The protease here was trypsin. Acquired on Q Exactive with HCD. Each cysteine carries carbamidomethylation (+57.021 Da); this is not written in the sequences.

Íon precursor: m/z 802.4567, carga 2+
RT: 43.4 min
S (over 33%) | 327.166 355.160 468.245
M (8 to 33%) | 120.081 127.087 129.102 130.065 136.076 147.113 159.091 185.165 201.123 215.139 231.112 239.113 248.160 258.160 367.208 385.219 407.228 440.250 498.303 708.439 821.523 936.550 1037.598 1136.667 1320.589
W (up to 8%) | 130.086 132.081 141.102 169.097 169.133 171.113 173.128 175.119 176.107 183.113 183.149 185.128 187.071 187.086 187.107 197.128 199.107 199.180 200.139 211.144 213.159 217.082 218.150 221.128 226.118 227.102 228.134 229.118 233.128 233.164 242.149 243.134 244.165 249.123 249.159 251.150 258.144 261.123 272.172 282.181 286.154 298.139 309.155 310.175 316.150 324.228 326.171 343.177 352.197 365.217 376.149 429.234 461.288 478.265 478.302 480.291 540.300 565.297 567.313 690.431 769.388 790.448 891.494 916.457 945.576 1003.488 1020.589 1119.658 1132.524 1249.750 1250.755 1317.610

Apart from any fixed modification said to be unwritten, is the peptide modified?
Modified: yes (cyclisation to pyroglutamate on the N-terminus).

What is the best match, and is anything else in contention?
[-17.0265]-QSGVIVTDLPILHTK 99%

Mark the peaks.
{"y1-H2O": 129.102, "y1-NH3": 130.086, "y1": 147.113, "y2": 248.160, "VTD-H2O internal": 298.139, "VTD internal": 316.150, "LPI internal": 324.228, "DLP internal": 326.171, "a4": 327.166, "LHT internal": 352.197, "b4": 355.160, "y3-H2O": 367.208, "y3": 385.219, "IVTD internal": 429.234, "a5": 440.250, "PILH internal": 461.288, "b5": 468.245, "y4-H2O": 480.291, "y4": 498.303, "b6": 567.313, "y6-H2O": 690.431, "y6": 708.439, "y7": 821.523, "y8": 936.550, "y9": 1037.598, "y10": 1136.667, "y11": 1249.750, "y11 iso1": 1250.755}
Looks chimeric with: VWGMESFGFSAPYK/2 at m/z 803.37, with b2 286.154, y2 310.175, b3 343.177, y3 407.228, y4 478.265, y5 565.297, y7 769.388, y8 916.457, y9 1003.488, y10 1132.524, y12 1320.589